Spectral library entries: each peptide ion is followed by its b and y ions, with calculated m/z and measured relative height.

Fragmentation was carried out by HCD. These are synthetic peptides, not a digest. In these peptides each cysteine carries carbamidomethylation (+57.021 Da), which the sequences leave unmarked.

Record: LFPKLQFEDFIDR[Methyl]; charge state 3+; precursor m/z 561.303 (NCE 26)
189.13; 0.02 = y1 / 261.16; 0.11 = b2 / 304.16; 0.02 = y2 / 417.25; 0.03 = y3 / 564.31; 0.03 = y4 /
662.85; 0.03 = y10^2 / 679.34; 0.05 = y5 / 711.37; 1.00 = y11^2 / 784.91; 0.04 = y12^2 / 808.38; 0.02 = y6 /
955.45; 0.03 = y7 / 1083.51; 0.02 = y8 / 1196.59; 0.04 = y9

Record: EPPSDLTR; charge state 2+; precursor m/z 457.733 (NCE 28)
175.12; 0.06 = y1 / 227.10; 0.03 = b2 / 276.17; 0.11 = y2 / 344.68; 0.89 = y6^2 / 389.25; 0.15 = y3 /
393.21; 0.10 = y7^2 / 504.28; 0.13 = y4 / 591.31; 0.31 = y5 / 688.36; 1.00 = y6

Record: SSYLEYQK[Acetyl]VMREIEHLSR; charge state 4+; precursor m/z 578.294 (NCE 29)
175.07; 0.30 = b2 / 175.12; 0.06 = y1 / 256.65; 0.06 = y4^2 / 338.13; 0.27 = b3 / 375.24; 0.06 = y3 /
423.90; 0.05 = y10^3 / 451.22; 0.06 = b4 / 480.60; 0.08 = y11^3 / 512.29; 0.22 = y4 / 520.29; 0.06 = y8^2 /
523.28; 0.24 = y12^3 / 577.64; 0.75 = y13^3 / 585.81; 0.36 = y9^2 / 620.65; 0.55 = y14^3 / 635.34; 0.50 = y10^2 /
641.34; 0.27 = y5 / 658.35; 0.65 = y15^3 / 712.70; 0.20 = y16^3 / 720.39; 0.75 = y11^2 / 784.42; 0.63 = y12^2 /
865.95; 0.96 = y13^2 / 930.48; 1.00 = y14^2 / 987.02; 0.09 = y15^2

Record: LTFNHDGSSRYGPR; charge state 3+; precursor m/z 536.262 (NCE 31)
175.12; 0.03 = y1 / 215.14; 0.13 = b2 / 329.19; 0.02 = y3 / 440.23; 0.40 = y8^2 / 492.26; 0.04 = y4 /
497.74; 0.23 = y9^2 / 558.27; 0.03 = b10^2 / 566.27; 0.37 = y10^2 / 613.31; 0.01 = b5 / 623.29; 0.57 = y11^2 /
696.82; 1.00 = y12^2 / 728.34; 0.03 = b6 / 747.35; 0.43 = y13^2 / 879.44; 0.06 = y8

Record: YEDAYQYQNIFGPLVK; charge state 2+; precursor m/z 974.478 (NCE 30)
147.11; 0.14 = y1 / 246.18; 0.12 = y2 / 293.11; 0.37 = b2 / 408.14; 0.62 = b3 / 456.32; 0.36 = y4 /
479.18; 0.32 = b4 / 513.34; 0.74 = y5 / 642.24; 0.15 = b5 / 660.41; 0.72 = y6 / 735.39; 0.02 = y12^2 /
770.30; 0.12 = b6 / 773.49; 0.21 = y7 / 887.53; 0.46 = y8 / 1015.59; 0.48 = y9 / 1175.46; 0.03 = b9 /
1178.66; 1.00 = y10 / 1288.55; 0.03 = b10 / 1306.72; 0.60 = y11 / 1435.62; 0.03 = b11 / 1469.78; 0.41 = y12 /
1492.64; 0.03 = b12 / 1540.82; 0.03 = y13 / 1655.84; 0.15 = y14

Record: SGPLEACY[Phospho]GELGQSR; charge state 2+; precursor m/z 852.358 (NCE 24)
175.12; 0.07 = y1 / 242.11; 0.15 = b3 / 262.15; 0.12 = y2 / 355.20; 0.15 = b4 / 390.21; 0.05 = y3 /
447.23; 0.30 = y4 / 484.24; 0.36 = b5 / 555.28; 0.16 = b6 / 560.32; 0.17 = y5 / 675.26; 0.05 = y11^2 /
689.36; 0.06 = y6 / 715.31; 0.08 = b7 / 746.38; 0.24 = y7 / 780.33; 0.99 = y13^2 / 808.84; 0.11 = y14^2 /
958.34; 0.12 = b8 / 989.41; 0.18 = y8 / 1144.40; 0.12 = b10 / 1149.44; 0.46 = y9 / 1220.48; 1.00 = y10 /
1257.49; 0.16 = b11 / 1349.52; 0.26 = y11 / 1442.57; 0.05 = b13 / 1462.60; 0.07 = y12

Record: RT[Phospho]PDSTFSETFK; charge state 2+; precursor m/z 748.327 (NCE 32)
147.11; 0.28 = y1 / 294.18; 0.38 = y2 / 338.12; 1.00 = b2 / 395.23; 0.31 = y3 / 524.27; 0.06 = y4 /
550.20; 0.14 = b4 / 551.22; 0.04 = b9^2 / 611.30; 0.16 = y5 / 758.37; 0.05 = y6 / 859.42; 0.04 = y7 /
885.35; 0.07 = b7 / 946.45; 0.18 = y8 / 1101.42; 0.09 = b9 / 1158.53; 0.69 = y10 / 1202.47; 0.06 = b10 /
1349.54; 0.04 = b11

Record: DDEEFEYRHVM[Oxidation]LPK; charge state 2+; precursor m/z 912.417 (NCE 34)
147.11; 0.18 = y1 / 231.06; 0.17 = b2 / 244.17; 1.00 = y2 / 357.25; 0.14 = y3 / 360.10; 0.19 = b3 /
489.15; 0.12 = b4 / 504.29; 0.07 = y4 / 530.29; 0.03 = y8^2 / 542.71; 0.03 = b8^2 / 611.24; 0.31 = b9^2 /
636.21; 0.02 = b5 / 660.78; 0.20 = b10^2 / 668.35; 0.03 = y10^2 / 732.87; 0.03 = y11^2 / 734.30; 0.47 = b11^2 /
740.41; 0.03 = y6 / 765.26; 0.02 = b6 / 790.84; 0.05 = b12^2 / 797.39; 0.05 = y12^2 / 854.90; 0.03 = y13^2 /
1059.58; 0.03 = y8 / 1084.42; 0.12 = b8 / 1221.48; 0.06 = b9 / 1320.55; 0.04 = b10 / 1467.58; 0.03 = b11

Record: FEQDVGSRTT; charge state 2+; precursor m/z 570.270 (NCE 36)
221.11; 0.03 = y2 / 277.12; 0.28 = b2 / 377.21; 0.05 = y3 / 405.18; 0.05 = b3 / 464.25; 0.13 = y4 /
520.20; 0.09 = b4 / 521.27; 1.00 = y5 / 620.34; 0.74 = y6 / 735.36; 0.67 = y7 / 863.42; 0.68 = y8 /
992.46; 0.19 = y9

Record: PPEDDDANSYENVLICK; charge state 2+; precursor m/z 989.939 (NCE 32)
147.11; 0.09 = y1 / 195.11; 0.01 = b2 / 307.14; 1.00 = y2 / 324.16; 0.07 = b3 / 420.23; 0.38 = y3 /
439.18; 0.24 = b4 / 533.31; 0.27 = y4 / 554.21; 0.18 = b5 / 632.38; 0.05 = y5 / 669.24; 0.19 = b6 /
740.27; 0.08 = b7 / 746.42; 0.08 = y6 / 854.32; 0.11 = b8 / 875.47; 0.05 = y7 / 1038.53; 0.02 = y8 /
1104.41; 0.08 = b10 / 1125.56; 0.06 = y9 / 1233.45; 0.13 = b11 / 1239.60; 0.04 = y10 / 1310.64; 0.04 = y11 /
1347.50; 0.16 = b12 / 1425.67; 0.03 = y12 / 1446.57; 0.08 = b13 / 1540.69; 0.01 = y13 / 1559.65; 0.05 = b14

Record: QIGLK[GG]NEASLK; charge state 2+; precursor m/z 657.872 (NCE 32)
147.11; 0.43 = y1 / 242.15; 0.15 = b2 / 260.20; 0.22 = y2 / 299.17; 0.09 = b3 / 347.23; 0.29 = y3 /
412.26; 0.04 = b4 / 418.27; 0.31 = y4 / 452.25; 0.19 = y7^2 / 508.79; 0.20 = y8^2 / 537.30; 0.20 = y9^2 /
547.31; 0.19 = y5 / 593.84; 0.06 = y10^2 / 661.35; 0.75 = y6 / 903.49; 0.57 = y7 / 1016.57; 0.12 = y8 /
1073.59; 1.00 = y9 / 1168.63; 0.02 = b10 / 1186.68; 0.03 = y10